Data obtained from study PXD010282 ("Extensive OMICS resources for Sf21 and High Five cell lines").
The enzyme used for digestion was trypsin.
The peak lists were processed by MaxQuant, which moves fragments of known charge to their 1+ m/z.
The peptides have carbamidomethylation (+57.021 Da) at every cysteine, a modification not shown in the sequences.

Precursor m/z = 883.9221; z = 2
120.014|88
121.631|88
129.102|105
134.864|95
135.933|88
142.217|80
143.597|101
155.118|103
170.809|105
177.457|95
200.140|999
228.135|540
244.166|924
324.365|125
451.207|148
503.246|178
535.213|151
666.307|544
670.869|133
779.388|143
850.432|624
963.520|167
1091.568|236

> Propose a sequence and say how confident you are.
NISSNCGAIAIYGSDPK - 0.99

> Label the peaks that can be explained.
y2: 244.166
y5: 503.246
y6: 666.307
y7: 779.388
y8: 850.432
y9: 963.520
y11: 1091.568
b2: 228.135
y1-H2O: 129.102
a2: 200.140

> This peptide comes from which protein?
Uncharacterized protein LOC113496072 (LOC113496072, A0A7E5VRQ4, Trichoplusia ni), residues 269 to 285.

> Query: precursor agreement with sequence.
The m/z calculates to 883.9225, so the error is -0.5 ppm.